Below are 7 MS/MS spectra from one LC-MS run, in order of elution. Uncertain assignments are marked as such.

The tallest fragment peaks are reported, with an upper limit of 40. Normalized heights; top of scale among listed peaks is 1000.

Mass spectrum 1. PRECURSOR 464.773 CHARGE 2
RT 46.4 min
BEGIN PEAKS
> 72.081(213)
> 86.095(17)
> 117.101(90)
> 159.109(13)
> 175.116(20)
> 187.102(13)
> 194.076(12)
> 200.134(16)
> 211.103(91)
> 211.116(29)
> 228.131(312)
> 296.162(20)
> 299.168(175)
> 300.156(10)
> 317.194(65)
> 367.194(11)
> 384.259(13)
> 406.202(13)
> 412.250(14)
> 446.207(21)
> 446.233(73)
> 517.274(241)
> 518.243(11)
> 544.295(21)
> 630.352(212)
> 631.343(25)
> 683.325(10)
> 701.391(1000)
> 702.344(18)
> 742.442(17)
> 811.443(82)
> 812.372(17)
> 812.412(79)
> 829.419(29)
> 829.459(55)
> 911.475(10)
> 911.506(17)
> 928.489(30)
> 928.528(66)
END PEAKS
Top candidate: no reliable match
A peptide near this m/z would explain some peaks: VQALAEAAR (2+), giving 175.116 -> y1; 228.131 -> b2; 299.168 -> b3; 317.194 -> y3; 412.250 -> b4; 446.233 -> y4; 517.274 -> y5; 630.352 -> y6; 701.391 -> y7; 829.459 -> y8

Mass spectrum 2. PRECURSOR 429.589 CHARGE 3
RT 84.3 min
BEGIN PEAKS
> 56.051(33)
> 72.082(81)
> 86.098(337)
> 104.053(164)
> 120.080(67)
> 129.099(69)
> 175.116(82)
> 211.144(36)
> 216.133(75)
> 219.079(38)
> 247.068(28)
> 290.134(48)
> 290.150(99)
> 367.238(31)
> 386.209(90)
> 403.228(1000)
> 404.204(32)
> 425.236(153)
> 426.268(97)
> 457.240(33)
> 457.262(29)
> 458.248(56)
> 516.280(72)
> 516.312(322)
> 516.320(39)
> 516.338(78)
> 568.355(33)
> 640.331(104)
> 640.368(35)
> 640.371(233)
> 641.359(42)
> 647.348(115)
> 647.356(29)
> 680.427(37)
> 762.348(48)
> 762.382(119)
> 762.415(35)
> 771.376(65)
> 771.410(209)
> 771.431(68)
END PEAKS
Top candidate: GMRKAQVIDLR
Match probability: 30%
Alternative assignments: something unlisted - 70%
Annotation: 72.082 -> Imm-V; 86.098 -> Imm-L/I; 104.053 -> Imm-M; 175.116 -> y1; 386.209 -> b7++; 403.228 -> y3; 516.312 -> y4; 771.431 -> b7

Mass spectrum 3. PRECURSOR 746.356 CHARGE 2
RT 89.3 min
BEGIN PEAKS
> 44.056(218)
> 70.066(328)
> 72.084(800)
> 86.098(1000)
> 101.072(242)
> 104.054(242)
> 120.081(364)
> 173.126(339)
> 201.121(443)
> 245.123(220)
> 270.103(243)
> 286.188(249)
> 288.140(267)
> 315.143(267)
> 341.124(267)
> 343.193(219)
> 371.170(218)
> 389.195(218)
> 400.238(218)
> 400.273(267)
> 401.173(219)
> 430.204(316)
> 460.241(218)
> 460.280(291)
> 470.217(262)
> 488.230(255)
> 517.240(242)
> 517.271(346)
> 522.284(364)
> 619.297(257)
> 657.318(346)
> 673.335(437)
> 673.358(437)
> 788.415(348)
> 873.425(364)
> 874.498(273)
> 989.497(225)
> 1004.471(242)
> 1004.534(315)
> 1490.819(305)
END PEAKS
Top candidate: ILGADFNGDESPEK
Match probability: 60%
Alternative assignments: something unlisted - 40%
Annotation: 70.066 -> Imm-P; 86.098 -> Imm-L/I; 120.081 -> Imm-F; 460.241 -> y4; 788.415 -> b8; 1004.471 -> y9-H2O

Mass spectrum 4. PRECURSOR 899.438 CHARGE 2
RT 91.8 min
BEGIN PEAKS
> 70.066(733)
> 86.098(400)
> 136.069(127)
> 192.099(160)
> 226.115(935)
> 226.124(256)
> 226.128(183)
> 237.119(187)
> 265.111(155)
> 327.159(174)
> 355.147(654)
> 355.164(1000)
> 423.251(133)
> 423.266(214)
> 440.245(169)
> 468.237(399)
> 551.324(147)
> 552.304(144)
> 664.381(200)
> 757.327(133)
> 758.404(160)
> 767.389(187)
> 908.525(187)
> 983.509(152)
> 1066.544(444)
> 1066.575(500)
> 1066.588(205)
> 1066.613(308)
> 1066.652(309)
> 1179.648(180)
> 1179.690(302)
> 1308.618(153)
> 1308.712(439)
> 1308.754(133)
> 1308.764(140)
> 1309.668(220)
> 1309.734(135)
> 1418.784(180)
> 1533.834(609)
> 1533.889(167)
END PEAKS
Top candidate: no confident match

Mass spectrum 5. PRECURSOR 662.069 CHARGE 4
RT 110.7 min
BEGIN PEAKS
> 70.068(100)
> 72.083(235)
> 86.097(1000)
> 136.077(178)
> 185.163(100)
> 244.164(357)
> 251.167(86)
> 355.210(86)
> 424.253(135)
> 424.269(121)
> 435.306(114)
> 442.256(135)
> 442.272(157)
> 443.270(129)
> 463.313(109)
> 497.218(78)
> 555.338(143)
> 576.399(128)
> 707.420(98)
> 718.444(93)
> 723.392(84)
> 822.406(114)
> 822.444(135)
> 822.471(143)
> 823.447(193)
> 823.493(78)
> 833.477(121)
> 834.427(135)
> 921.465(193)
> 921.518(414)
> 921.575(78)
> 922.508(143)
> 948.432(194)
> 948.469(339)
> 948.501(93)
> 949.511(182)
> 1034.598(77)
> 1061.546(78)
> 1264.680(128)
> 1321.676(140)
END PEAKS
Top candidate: none found

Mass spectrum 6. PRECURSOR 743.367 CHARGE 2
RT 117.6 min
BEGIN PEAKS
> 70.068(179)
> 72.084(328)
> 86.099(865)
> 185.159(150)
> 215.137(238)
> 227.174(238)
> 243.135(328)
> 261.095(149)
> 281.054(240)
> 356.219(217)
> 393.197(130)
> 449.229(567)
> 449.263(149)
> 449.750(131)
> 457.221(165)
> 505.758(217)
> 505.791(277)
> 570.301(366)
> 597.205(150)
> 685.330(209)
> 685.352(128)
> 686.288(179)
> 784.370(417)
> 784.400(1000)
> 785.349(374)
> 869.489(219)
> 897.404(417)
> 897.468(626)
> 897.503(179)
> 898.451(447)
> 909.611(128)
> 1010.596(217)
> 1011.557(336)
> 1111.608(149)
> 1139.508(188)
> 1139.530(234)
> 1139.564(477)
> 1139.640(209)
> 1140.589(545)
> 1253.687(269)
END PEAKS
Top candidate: unknown

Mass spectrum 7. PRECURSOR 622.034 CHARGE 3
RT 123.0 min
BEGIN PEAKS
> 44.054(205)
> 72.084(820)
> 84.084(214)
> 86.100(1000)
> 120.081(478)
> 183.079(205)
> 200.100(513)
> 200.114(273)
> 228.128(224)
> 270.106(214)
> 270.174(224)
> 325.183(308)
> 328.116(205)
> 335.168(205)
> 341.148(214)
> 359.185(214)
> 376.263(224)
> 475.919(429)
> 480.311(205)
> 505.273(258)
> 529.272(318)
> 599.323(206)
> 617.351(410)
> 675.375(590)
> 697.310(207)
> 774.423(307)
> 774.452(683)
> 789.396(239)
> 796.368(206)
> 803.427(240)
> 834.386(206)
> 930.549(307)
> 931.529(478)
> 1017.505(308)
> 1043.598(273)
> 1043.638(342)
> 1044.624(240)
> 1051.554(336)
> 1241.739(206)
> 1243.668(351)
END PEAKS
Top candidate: unknown

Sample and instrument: Sample conditions: organism: Lactobacillus reuteri; strain: ATCC 23272; material: cell pellet; time: 60 h growth; medium: MRS broth, anaerobic. Enzyme used for proteolysis: trypsin. Acquisition instrument: TripleTOF 5600.